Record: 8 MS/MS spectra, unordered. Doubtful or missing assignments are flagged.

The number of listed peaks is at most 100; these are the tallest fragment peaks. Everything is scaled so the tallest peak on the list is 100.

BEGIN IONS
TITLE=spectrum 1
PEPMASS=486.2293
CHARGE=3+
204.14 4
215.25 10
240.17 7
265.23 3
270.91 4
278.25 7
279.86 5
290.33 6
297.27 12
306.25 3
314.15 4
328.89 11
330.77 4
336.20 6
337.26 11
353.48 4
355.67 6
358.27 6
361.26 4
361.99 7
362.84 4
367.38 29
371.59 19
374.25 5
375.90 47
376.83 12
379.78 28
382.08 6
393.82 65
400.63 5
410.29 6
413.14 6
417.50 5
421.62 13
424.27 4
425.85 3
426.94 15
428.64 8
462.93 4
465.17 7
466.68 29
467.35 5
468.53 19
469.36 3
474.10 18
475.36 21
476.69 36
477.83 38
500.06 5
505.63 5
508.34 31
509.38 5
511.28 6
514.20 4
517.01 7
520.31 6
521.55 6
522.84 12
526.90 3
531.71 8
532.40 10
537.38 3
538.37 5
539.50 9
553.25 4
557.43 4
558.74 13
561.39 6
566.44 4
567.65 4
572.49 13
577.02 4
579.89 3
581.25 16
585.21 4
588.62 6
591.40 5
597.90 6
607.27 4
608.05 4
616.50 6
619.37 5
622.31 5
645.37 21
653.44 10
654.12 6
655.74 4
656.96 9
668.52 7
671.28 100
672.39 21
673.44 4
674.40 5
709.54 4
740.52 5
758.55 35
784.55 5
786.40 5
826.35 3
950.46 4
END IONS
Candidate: TREGNDLYTEMK, 0.95
Modifications: none
Assigned peaks:
- y5, 671.28
- b7 2+, 393.82
- y4, 508.34
- y5 iso1, 672.39
- b8 2+, 475.36
- b6 2+, 337.26
- y5-H2O, 653.44
- y2, 278.25
- y4 iso1, 509.38
- b7, 786.40
- y6, 784.55

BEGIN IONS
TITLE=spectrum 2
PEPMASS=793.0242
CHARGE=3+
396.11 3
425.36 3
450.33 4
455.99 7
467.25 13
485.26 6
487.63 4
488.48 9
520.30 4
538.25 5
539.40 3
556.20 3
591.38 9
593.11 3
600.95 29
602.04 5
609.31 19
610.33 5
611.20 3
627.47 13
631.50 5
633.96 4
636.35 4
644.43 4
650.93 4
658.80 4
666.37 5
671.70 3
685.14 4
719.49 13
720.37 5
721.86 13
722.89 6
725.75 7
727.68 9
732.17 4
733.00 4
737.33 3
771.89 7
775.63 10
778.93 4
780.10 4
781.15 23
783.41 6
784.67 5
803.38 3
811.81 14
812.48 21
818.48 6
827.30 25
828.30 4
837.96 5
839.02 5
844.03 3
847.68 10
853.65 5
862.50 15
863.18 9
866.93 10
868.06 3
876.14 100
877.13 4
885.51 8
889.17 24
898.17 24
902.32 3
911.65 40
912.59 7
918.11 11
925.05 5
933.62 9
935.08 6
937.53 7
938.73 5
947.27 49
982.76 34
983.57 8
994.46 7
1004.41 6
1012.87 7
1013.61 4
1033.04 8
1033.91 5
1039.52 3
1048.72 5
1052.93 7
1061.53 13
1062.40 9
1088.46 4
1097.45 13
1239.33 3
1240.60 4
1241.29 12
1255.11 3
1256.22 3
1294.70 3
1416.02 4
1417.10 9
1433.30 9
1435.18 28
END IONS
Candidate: SPAGTAAAGAPAS[+79.9663]SPEPSM[+15.9949]RPGTGR, 0.55; SPAGTAAAGAPASS[+79.9663]PEPSM[+15.9949]RPGTGR, 0.40
Too few site-determining ions to place the modification firmly.
Assigned peaks (top candidate):
- y17 2+, 876.14
- y19 2+, 947.27
- y18 2+, 911.65
- y20 2+, 982.76
- y11 2+, 600.95
- y19-H3PO4 2+, 898.17
- b8-H2O, 609.31
- y18-H3PO4 2+, 862.50
- y15 2+, 811.81
- b8, 627.47
- b6-H2O, 467.25
- y23 2+, 1097.45
- y22 2+, 1061.53
- y16 2+, 847.68
- y17-H2O 2+, 866.93
- y13 2+, 727.68
- y20-H3PO4 2+, 933.62
- y21 2+, 1033.04
- b21 2+, 994.46
- b6, 485.26
- b9-H2O, 666.37
- b8-H2O iso1, 610.33
- b7-H2O, 538.25
- y12 2+, 644.43
- b7, 556.20
- b10-H2O, 737.33

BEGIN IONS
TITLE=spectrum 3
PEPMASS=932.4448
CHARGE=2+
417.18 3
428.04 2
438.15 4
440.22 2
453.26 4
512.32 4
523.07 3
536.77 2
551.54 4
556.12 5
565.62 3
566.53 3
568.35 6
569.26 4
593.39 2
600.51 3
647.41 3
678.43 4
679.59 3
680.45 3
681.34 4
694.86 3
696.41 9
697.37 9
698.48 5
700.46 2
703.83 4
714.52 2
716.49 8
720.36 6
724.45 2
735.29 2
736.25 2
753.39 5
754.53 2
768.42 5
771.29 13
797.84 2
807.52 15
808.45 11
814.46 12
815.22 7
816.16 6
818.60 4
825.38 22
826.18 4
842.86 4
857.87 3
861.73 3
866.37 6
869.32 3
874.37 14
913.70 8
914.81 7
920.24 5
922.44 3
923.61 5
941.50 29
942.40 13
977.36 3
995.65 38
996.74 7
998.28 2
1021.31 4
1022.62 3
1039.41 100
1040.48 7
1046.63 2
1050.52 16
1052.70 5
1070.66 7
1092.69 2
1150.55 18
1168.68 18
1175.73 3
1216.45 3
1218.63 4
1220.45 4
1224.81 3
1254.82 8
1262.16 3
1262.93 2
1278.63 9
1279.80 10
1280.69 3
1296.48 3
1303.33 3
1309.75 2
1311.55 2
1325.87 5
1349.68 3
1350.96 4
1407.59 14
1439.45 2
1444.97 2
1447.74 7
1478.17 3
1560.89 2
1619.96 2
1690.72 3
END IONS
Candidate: AAALLQQEPGAS[+79.9663]TELER, 0.90; AAALLQQEPGAST[+79.9663]ELER, 0.10
Too few site-determining ions to place the modification firmly.
Modifications: phosphorylation on S12
Assigned peaks (top candidate):
- y9, 1039.41
- y9-H3PO4, 941.50
- b8, 825.38
- y10-H2O, 1150.55
- y10, 1168.68
- b11, 1050.52
- b8-H2O, 807.52
- y12-NH3, 1407.59
- y6, 814.46
- y11-H2O, 1278.63
- b7, 696.41
- y6-H3PO4, 716.49
- y10-H3PO4, 1070.66
- y9 iso1, 1040.48
- b14, 1447.74
- b6, 568.35
- b7-H2O, 678.43
- b8 iso1, 826.18
- y3, 417.18
- b9, 922.44
- y5, 647.41
- b14-H3PO4, 1349.68
- y11, 1296.48
- b5, 440.22
- b15, 1560.89

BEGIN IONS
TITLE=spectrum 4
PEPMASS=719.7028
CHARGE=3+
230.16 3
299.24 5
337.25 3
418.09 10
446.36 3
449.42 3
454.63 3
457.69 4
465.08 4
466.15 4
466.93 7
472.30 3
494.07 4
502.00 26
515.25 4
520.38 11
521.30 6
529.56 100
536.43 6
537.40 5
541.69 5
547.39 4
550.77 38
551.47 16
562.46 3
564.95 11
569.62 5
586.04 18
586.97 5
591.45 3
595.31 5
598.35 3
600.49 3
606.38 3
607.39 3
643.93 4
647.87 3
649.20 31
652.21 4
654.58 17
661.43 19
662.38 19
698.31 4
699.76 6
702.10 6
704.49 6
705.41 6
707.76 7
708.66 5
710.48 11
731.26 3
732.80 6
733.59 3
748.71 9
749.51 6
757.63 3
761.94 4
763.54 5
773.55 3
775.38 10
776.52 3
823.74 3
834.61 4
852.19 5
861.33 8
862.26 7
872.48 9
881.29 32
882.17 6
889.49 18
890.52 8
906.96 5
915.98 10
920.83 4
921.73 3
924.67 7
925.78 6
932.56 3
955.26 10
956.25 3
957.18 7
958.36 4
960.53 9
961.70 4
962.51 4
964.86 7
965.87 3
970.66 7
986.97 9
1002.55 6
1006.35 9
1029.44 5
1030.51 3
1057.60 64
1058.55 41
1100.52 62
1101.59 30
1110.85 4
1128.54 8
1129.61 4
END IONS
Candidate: TKS[+79.9663]PAKPAPAAPANLDTEVAK, 0.95
Modifications: phosphorylation on S3
Assigned peaks:
- y10 2+, 529.56
- y10, 1057.60
- b11, 1100.52
- y10 iso1, 1058.55
- b11 2+, 550.77
- y18 2+, 881.29
- y13 2+, 649.20
- b11 iso1, 1101.59
- b11-H3PO4 2+, 502.00
- y6, 662.38
- y8, 889.49
- b13-H3PO4 2+, 586.04
- y10-H2O 2+, 520.38
- y11 2+, 564.95
- y19-H3PO4 2+, 915.98
- y7, 775.38
- b15 2+, 748.71
- y9, 960.53
- b20 2+, 1006.35
- b8, 861.33
- y8 iso1, 890.52
- y11, 1128.54
- b20-H3PO4 2+, 957.18
- b11-H3PO4, 1002.55
- b6-H3PO4, 595.31
- b10, 1029.44
- b8-H3PO4, 763.54
- y5, 547.39
- y9 iso1, 961.70
- b10 2+, 515.25
- y11 iso1, 1129.61
- b2, 230.16
- b10 iso1, 1030.51
- y4, 446.36
- y7 iso1, 776.52

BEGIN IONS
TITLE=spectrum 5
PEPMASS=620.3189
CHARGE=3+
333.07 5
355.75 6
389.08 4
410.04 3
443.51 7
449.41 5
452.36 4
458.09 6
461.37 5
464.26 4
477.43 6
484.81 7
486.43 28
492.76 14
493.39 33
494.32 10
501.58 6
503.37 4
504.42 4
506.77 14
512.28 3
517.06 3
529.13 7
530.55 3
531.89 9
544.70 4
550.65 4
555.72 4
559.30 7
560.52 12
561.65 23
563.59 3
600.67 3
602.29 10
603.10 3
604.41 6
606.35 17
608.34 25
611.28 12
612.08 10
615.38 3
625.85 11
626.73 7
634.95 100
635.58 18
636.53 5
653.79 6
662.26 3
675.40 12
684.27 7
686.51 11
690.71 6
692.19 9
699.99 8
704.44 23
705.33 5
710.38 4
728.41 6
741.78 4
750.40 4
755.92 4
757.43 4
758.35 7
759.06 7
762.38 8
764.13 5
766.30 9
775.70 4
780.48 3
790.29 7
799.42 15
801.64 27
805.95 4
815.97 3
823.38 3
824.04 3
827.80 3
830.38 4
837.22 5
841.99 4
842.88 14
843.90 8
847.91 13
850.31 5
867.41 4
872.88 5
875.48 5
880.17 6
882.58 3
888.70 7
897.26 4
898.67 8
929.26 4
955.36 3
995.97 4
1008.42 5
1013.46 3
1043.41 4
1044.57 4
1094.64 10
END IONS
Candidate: AASPALLPS[+79.9663]PGLGSVQASR, 0.45; AAS[+79.9663]PALLPSPGLGSVQASR, 0.40; AASPALLPSPGLGS[+79.9663]VQASR, 0.05
Too few site-determining ions to place the modification firmly.
Assigned peaks (top candidate):
- b10 2+, 493.39
- y10 2+, 486.43
- y7, 704.44
- b7-H2O, 606.35
- b17 2+ or y8-H2O, 799.42
- b18 2+, 842.88
- y13-H3PO4 2+, 625.85
- b15 2+, 699.99
- y4, 461.37
- y7 iso1, 705.33

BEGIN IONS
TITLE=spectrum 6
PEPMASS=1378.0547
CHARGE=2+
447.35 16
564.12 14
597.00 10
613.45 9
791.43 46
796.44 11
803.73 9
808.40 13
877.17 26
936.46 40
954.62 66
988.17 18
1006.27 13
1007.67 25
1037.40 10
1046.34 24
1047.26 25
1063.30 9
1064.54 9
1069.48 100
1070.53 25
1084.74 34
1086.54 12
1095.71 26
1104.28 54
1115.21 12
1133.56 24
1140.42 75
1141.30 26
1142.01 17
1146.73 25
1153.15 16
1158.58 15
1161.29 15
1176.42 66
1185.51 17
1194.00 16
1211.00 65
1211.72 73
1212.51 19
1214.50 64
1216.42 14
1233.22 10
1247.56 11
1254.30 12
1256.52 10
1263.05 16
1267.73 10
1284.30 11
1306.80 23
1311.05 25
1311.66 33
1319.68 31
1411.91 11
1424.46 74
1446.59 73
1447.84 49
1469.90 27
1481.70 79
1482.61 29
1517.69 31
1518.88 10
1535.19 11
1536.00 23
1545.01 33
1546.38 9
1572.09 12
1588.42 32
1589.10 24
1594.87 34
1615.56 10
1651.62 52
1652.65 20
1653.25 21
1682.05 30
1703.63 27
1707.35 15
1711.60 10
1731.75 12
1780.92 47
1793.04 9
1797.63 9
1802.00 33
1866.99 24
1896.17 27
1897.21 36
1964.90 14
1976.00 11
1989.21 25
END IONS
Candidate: DDGYIS[+79.9663]EDEGLGNVAADYC[+57.0215]AIDGAGK, 0.99
Modifications: phosphorylation on S6 and carbamidomethylation on C19
Assigned peaks:
- y10, 1069.48
- y15, 1481.70
- y11, 1140.42
- y14, 1424.46
- b14-H3PO4, 1446.59
- y12, 1211.72
- b11-H3PO4, 1176.42
- y9, 954.62
- b9, 1104.28
- y17, 1651.62
- y18, 1780.92
- y8, 791.43
- y16, 1594.87
- b15-H3PO4, 1517.69
- y15 iso1, 1482.61
- b17-H3PO4, 1703.63
- y11 iso1, 1141.30
- y10 iso1, 1070.53
- a10, 1133.56
- b18-H3PO4, 1866.99
- y17 iso1, 1652.65
- y22 2+, 1153.15
- y24 2+, 1263.05
- y5, 447.35
- b10, 1161.29
- b18, 1964.90
- b5, 564.12
- b9-H3PO4, 1006.27
- b9-H2O, 1086.54
- b11-H2O, 1256.52
- b15, 1615.56
- b15-H3PO4 iso1, 1518.88
- y7-H2O, 613.45
- b10-H3PO4, 1063.30

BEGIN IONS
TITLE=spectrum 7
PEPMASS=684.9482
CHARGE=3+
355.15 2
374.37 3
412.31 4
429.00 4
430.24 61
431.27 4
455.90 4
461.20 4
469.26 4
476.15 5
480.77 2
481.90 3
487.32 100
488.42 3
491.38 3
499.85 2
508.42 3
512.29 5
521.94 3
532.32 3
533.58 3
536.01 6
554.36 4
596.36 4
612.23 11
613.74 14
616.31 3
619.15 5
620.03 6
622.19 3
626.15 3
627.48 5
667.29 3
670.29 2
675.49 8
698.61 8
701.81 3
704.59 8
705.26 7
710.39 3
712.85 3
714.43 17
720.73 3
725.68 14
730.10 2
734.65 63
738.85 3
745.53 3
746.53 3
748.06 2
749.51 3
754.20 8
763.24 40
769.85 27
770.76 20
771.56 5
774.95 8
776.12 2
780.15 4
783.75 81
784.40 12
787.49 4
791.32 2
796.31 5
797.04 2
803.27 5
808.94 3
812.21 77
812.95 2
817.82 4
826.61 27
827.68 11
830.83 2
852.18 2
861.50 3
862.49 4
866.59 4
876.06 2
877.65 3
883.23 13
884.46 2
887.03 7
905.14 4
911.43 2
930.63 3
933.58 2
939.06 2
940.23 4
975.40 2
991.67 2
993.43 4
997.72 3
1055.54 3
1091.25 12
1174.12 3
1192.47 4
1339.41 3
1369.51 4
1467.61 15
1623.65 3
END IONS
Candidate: S[+79.9663]LGS[+79.9663]EDEGGVTFGAVGPTGR, 0.95
Modifications: phosphorylation on S1 and phosphorylation on S4
Assigned peaks:
- y5, 487.32
- b15 2+, 783.75
- b16 2+ or b17-H3PO4 2+, 812.21
- b14 2+ or b15-H3PO4 2+, 734.65
- y4, 430.24
- b16-H3PO4 2+, 763.24
- y8, 714.43
- b14, 1467.61
- b14-H2O 2+ or b14-NH3 2+, 725.68
- b10, 1091.25
- y18 2+, 887.03
- b11, 1192.47
- y4-H2O, 412.31
- b14-H3PO4, 1369.51
- b10-H3PO4, 993.43
- b18-H3PO4 2+, 862.49
- y5-H2O, 469.26
- y15 2+, 710.39
- y5 iso1, 488.42
- b16, 1623.65
- b12, 1339.41
- y9, 861.50
- y10 2+, 481.90
- b12 2+, 670.29

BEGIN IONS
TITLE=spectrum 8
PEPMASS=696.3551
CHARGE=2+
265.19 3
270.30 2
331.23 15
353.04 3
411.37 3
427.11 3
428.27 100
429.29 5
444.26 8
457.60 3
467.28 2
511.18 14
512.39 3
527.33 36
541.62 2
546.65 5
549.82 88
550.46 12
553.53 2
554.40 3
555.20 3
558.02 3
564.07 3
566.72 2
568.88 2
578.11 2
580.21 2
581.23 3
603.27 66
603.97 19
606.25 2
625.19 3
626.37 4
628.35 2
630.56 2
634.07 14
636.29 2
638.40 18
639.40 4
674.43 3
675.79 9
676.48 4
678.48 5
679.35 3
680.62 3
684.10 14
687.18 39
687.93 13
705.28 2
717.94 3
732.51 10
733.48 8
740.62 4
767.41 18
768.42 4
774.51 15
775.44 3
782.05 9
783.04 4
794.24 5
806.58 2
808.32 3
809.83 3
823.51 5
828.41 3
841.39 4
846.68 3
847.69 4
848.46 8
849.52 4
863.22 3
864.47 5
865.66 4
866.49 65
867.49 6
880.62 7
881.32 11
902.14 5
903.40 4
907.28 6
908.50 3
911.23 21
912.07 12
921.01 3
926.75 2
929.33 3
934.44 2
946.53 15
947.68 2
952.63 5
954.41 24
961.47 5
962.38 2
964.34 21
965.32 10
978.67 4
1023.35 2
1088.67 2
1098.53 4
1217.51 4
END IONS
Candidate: LATQAS[+79.9663]GGVVPGVR, 0.99
Modifications: phosphorylation on S6
Assigned peaks:
- y4, 428.27
- b10-H3PO4, 866.49
- parent-H2O 2+, 687.18
- y5, 527.33
- b10, 964.34
- b9-H3PO4, 767.41
- y3, 331.23
- b10-H2O, 946.53
- b6-H2O, 634.07
- b10 iso1, 965.32
- y10-H3PO4, 880.62
- b10-H3PO4 iso1, 867.49
- y4 iso1, 429.29
- y10-NH3, 961.47
- b13, 1217.51
- b9-H3PO4 iso1, 768.42
- y6, 626.37
- b6-H3PO4, 554.40
- y10-NH3 iso1, 962.38
- b5-H2O, 467.28
- b10-H2O iso1, 947.68

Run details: The digesting enzyme was trypsin. The data come from LTQ Orbitrap. Fragment tolerance: 0.5 m/z.